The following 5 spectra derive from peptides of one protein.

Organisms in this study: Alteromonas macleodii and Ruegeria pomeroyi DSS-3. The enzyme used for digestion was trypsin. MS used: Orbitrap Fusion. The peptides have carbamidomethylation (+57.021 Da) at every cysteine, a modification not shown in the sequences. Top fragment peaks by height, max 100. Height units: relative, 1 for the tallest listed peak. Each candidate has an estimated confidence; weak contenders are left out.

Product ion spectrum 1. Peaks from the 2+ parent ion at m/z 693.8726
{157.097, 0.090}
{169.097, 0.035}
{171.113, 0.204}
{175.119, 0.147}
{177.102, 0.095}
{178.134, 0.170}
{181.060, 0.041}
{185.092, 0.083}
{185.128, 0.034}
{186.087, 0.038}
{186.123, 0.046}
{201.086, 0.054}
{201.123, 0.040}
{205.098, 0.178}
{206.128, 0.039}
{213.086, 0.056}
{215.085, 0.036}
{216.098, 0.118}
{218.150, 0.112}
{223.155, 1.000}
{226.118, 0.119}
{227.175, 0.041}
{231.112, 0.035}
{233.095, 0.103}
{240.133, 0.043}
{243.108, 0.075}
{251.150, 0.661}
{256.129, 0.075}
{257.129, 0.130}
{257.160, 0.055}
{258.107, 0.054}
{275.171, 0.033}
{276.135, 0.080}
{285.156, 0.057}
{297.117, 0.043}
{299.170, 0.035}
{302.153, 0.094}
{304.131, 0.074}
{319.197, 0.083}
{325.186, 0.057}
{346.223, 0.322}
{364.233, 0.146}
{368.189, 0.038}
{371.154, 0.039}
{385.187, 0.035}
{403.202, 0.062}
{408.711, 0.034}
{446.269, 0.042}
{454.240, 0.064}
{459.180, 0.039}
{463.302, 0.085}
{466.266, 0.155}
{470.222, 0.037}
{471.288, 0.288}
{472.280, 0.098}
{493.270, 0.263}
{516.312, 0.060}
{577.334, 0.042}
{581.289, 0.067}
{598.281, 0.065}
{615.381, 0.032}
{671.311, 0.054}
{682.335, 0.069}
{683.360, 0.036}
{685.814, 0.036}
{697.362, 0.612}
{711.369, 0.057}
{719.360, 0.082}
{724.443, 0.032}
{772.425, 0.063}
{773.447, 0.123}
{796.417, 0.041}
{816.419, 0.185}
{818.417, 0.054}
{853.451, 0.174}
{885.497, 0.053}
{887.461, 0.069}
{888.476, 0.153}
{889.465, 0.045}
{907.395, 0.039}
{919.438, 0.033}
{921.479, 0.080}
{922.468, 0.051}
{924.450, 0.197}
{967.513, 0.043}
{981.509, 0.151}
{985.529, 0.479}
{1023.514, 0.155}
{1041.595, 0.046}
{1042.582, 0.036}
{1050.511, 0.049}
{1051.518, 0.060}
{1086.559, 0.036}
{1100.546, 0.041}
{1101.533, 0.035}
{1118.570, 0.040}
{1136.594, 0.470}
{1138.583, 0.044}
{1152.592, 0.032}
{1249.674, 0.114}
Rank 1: HILVNQTDFTAK
Probability: 0.99
Identified fragments:
y2+ 218.150
y3+ 319.197
y4+ 466.266
y5+ 581.289
y6+ 682.335
y8+ 924.450
y9+ 1023.514
y10+ 1136.594
y11+ 1249.674
b2+ 251.150
b3+ 364.233
b4+ 463.302
b8+ 921.479
y2-NH3+ 201.123
b3-H2O+ 346.223
b9-NH3+ 1051.518
a2+ 223.155
internal NQTD 459.180
Probable co-eluting peptide: GFAEGAGVPEPQAR, 2+, precursor 693.34. Ions: y1+ 175.119, b2+ 205.098, b3+ 276.135, y6+ 697.362, y8+ 853.451, y10+ 981.509

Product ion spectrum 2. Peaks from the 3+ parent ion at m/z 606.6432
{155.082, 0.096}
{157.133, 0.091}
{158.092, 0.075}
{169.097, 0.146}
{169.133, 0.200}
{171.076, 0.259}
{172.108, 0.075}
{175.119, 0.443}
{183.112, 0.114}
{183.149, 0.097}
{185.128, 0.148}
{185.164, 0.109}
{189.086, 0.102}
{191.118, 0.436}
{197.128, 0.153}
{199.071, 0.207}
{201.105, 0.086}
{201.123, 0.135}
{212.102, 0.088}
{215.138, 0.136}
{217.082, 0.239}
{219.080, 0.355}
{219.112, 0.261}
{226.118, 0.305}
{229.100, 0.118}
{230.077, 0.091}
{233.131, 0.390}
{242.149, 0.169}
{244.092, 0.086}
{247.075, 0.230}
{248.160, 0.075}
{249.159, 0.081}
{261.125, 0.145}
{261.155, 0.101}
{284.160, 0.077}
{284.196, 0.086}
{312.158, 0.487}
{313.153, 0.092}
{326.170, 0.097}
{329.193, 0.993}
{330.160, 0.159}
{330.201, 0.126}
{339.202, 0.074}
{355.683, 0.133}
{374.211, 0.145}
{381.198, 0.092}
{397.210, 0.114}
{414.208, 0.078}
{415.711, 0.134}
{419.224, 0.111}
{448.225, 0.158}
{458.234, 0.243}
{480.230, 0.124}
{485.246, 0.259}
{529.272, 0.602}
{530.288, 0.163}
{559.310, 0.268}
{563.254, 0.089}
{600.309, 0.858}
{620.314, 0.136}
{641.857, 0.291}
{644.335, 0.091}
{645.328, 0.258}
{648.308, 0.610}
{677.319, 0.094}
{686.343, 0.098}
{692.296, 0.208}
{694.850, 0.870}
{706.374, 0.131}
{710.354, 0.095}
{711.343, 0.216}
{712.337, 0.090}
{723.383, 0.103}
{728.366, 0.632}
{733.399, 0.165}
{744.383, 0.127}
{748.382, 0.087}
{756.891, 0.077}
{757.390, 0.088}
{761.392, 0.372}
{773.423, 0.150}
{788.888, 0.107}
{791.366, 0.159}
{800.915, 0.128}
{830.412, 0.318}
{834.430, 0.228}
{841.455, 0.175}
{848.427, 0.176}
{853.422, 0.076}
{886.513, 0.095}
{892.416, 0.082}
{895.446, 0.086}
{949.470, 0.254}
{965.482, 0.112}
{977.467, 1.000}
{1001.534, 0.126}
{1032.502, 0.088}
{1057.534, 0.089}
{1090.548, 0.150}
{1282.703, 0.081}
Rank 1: RGAEAYLSELQAAEPGR
Probability: 0.99
Identified fragments:
y1+ 175.119
y3+ 329.193
y4+ 458.234
y5+ 529.272
y6+ 600.309
y7+ 728.366
y8+ 841.455
y10+ 1057.534
b4+ 414.208
b5+ 485.246
b6+ 648.308
b7+ 761.392
b7++ 381.198
b8+ 848.427
b9+ 977.467
b10+ 1090.548
b12++ 645.328
y1-NH3+ 158.092
y7-H2O+ 710.354
y7-NH3+ 711.343
y7-H2O++ 355.683
b8-H2O+ 830.412
b8-H2O++ 415.711
b9-H2O++ 480.230
a6+ 620.314
a7+ 733.399
a9+ 949.470
internal PG 155.082
internal LS-H2O 183.112
internal SE-CO 189.086
internal SE-H2O 199.071
internal LS 201.123
internal SE 217.082
internal LQ 242.149
Probable co-eluting peptide: AFSPQLAAHFSEISANK, 3+, precursor 606.64. Ions: b2+ 219.112, y2+ 261.155, y4+ 419.224, b6+ 644.335, y7+ 748.382, y8+ 895.446, y9+ 1032.502

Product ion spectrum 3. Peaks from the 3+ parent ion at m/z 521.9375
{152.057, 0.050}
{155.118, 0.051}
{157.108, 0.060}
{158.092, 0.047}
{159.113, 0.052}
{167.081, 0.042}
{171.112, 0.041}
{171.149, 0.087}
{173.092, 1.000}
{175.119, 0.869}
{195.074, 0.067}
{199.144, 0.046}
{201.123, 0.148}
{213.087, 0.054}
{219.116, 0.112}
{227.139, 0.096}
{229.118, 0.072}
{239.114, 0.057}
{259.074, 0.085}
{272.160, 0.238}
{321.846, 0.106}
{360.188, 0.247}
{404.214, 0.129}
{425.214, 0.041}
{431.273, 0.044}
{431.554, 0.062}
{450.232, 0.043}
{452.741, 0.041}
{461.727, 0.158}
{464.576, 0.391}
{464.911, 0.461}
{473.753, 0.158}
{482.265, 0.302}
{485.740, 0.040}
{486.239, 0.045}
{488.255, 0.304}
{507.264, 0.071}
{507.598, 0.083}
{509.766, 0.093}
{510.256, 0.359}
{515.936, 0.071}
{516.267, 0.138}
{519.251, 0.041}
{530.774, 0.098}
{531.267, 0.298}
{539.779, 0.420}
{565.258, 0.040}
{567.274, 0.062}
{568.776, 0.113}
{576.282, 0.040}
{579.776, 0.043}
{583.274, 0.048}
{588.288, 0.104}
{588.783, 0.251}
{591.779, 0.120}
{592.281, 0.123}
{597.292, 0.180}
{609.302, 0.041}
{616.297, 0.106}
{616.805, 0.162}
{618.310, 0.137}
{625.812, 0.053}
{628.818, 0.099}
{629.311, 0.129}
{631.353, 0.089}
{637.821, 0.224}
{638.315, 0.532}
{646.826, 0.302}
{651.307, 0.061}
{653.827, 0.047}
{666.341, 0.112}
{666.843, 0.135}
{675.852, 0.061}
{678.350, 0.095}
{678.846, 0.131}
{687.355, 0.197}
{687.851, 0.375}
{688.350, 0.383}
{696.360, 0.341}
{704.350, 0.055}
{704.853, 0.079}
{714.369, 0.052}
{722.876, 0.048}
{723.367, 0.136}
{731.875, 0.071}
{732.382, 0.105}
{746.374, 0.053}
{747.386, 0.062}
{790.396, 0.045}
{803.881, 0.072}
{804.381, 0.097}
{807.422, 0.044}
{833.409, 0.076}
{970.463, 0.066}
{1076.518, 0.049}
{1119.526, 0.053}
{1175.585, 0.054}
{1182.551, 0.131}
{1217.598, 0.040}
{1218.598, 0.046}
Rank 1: TAVVDDRGQAGYRR
Probability: 0.99
Identified fragments:
y1+ 175.119
y7+ 807.422
y7++ 404.214
y8++ 482.265
y9++ 539.779
y10++ 597.292
y11++ 646.826
y11+++ 431.554
y12++ 696.360
y12+++ 464.576
y13++ 731.875
y13+++ 488.255
b2+ 173.092
b3+ 272.160
y1-H2O+ 157.108
y1-NH3+ 158.092
y7-NH3+ 790.396
y8-NH3++ 473.753
y9-H2O++ 530.774
y9-NH3++ 531.267
y10-H2O++ 588.288
y10-NH3++ 588.783
y11-H2O++ 637.821
y11-NH3++ 638.315
y12-H2O++ 687.355
y12-NH3++ 687.851
y13-H2O++ 722.876
y13-NH3++ 723.367
b6-H2O+ 583.274
p-H2O+++ 515.936
p-NH3+++ 516.267
internal AV 171.112
internal VV-CO 171.149
internal VV 199.144
y12+++ M+1 464.911
y12-NH3++ M+1 688.350
y13++ M+1 732.382
Probable co-eluting peptide: VEM(+15.99)VSVTHPDHSDAEQKR, 4+, precursor 521.00. Ions: b2+ 229.118, y3+ 431.273, y5+ 631.353, y6+ 746.374, y7+ 833.409, y10+ 1182.551

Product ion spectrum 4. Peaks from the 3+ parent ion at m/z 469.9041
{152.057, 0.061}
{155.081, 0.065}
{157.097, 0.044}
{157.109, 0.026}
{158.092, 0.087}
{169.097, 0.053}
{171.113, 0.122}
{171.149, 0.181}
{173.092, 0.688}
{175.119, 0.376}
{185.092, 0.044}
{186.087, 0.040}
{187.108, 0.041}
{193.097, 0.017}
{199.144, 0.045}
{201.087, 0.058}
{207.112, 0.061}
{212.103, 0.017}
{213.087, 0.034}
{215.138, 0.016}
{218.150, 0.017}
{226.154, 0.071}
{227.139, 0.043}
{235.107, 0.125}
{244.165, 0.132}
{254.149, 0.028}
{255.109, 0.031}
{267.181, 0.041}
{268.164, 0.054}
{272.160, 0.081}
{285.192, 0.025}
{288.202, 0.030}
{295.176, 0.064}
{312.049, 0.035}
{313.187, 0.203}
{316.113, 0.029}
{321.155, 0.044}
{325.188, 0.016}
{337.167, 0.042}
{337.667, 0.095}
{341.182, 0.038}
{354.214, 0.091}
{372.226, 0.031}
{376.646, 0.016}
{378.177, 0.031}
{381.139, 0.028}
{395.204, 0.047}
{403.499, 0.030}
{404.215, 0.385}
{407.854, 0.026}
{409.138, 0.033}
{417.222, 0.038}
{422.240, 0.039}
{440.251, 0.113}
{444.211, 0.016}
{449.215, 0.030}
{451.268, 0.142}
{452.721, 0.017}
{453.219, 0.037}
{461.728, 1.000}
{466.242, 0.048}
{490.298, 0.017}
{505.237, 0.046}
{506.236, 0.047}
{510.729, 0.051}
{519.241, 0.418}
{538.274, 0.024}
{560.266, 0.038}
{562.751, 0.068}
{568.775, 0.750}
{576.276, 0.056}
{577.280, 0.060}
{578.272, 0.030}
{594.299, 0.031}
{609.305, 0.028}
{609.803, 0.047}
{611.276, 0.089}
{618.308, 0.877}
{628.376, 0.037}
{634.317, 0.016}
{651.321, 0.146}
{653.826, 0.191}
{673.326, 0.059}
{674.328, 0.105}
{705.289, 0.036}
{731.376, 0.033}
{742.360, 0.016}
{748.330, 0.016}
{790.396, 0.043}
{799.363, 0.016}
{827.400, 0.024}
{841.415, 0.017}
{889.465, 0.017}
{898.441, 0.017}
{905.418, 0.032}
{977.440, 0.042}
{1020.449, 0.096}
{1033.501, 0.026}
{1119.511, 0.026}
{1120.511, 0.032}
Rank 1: TAVVDDRGQAGYR
Probability: 0.99
Identified fragments:
y1+ 175.119
y3+ 395.204
y4+ 466.242
y5+ 594.299
y6+ 651.321
y7++ 404.215
y8++ 461.728
y9++ 519.241
y10++ 568.775
y11++ 618.308
y12++ 653.826
b2+ 173.092
b3+ 272.160
y1-H2O+ 157.109
y1-NH3+ 158.092
y2-NH3+ 321.155
y3-NH3+ 378.177
y4-NH3+ 449.215
y7-NH3+ 790.396
y8-NH3+ 905.418
y8-H2O++ 452.721
y8-NH3++ 453.219
y9-NH3+ 1020.449
y9-NH3++ 510.729
y10-NH3+ 1119.511
y10-NH3++ 560.266
y11-H2O++ 609.305
y11-NH3++ 609.803
b2-H2O+ 155.081
b3-H2O+ 254.149
a3+ 244.165
internal AV 171.113
internal VV-CO 171.149
internal GQ 186.087
internal VV 199.144
y10-NH3+ M+1 1120.511

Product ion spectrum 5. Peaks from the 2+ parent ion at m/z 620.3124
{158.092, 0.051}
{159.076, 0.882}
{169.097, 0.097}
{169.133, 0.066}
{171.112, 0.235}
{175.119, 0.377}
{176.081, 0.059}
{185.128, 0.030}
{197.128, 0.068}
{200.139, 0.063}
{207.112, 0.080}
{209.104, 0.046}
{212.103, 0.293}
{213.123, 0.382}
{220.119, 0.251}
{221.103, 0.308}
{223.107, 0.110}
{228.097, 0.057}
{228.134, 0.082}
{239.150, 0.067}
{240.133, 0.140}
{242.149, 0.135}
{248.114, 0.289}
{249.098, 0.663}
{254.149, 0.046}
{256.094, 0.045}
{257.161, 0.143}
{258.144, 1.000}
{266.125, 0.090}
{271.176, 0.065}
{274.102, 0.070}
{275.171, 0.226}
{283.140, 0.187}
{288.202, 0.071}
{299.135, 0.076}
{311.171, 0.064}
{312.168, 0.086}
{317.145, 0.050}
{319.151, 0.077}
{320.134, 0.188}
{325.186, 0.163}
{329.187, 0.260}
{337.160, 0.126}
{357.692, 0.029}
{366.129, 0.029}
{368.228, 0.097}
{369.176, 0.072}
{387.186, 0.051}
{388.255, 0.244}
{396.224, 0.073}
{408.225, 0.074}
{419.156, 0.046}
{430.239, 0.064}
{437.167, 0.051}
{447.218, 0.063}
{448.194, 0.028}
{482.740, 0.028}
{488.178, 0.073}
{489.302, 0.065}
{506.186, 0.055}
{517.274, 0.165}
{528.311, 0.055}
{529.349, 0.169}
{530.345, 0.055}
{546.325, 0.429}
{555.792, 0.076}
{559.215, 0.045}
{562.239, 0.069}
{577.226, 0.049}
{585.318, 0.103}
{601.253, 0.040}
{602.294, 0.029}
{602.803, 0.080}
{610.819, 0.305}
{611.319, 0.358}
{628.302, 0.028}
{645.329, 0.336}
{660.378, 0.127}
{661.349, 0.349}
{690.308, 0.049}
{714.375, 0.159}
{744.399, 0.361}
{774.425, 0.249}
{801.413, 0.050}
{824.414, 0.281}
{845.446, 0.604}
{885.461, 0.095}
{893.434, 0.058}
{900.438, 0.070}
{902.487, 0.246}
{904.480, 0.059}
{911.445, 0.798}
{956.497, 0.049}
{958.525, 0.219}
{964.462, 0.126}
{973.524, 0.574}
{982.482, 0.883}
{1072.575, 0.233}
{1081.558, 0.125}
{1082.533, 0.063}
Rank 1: SAVASYDGTLQK
Probability: 0.99
Identified fragments:
y2+ 275.171
y3+ 388.255
y4+ 489.302
y5+ 546.325
y6+ 661.349
y7+ 824.414
y8+ 911.445
y9+ 982.482
y10+ 1081.558
b2+ 159.076
b3+ 258.144
y2-H2O+ 257.161
y5-H2O+ 528.311
y8-H2O+ 893.434
y8-H2O++ 447.218
y9-H2O++ 482.740
b3-H2O+ 240.133
b4-H2O+ 311.171
internal AVA 242.149
internal DGT-H2O 256.094
internal DGT 274.102
internal SYD 366.129
internal DGTL 387.186
internal ASYD 437.167
Probable co-eluting peptide: APNLTVQSTPGR, 2+, precursor 620.84. Ions: b2+ 169.097, y1+ 175.119, b3+ 283.140, b4+ 396.224, y4+ 430.239, y5+ 517.274, y6+ 645.329, y7+ 744.399, y8+ 845.446, y9+ 958.525, y10+ 1072.575

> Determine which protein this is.
Peptidoglycan binding protein, putative (SPO1929, Q5LS41, Ruegeria pomeroyi).

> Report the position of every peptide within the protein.
RGAEAYLSELQAAEPGR (152-168), SAVASYDGTLQK (233-244), HILVNQTDFTAK (298-309), TAVVDDRGQAGYR (499-511), TAVVDDRGQAGYRR (499-512).

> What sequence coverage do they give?
Of 537 residues, they cover 55 (10%).